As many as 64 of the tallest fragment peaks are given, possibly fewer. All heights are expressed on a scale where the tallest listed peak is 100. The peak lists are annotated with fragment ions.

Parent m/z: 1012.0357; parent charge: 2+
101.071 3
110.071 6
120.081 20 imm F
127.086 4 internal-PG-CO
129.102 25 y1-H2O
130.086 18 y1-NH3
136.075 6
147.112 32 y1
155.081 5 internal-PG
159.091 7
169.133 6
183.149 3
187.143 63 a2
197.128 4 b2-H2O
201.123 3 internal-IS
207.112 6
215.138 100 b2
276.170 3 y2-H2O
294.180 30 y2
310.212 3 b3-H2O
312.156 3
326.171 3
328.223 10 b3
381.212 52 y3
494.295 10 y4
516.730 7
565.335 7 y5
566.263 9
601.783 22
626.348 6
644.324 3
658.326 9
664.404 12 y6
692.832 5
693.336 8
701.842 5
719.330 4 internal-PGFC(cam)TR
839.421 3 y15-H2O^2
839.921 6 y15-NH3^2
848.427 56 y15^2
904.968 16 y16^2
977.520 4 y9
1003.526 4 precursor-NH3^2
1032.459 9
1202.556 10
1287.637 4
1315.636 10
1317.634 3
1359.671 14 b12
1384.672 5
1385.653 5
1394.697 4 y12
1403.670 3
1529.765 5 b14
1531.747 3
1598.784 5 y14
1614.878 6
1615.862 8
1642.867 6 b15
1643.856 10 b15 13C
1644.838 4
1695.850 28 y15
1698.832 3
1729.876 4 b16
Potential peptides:
* TLLPGFC(cam)TRPTDVAISFK (confident, 99%)
Elemental formula: C92H147N23O26S
Calculated mass: 2022.0608 Da
Matched intensity: 75%
Cleavages seen: 11 of 17
Source protein: RRP12-like protein (RRP12, Q5JTH9)
Protein's organism: Homo sapiens
Order not shown by the fragments: T1-L2, G5-F6, C7-R9, P10-D12

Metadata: The biological material was derived from Homo sapiens. Fragmentation technique: HCD.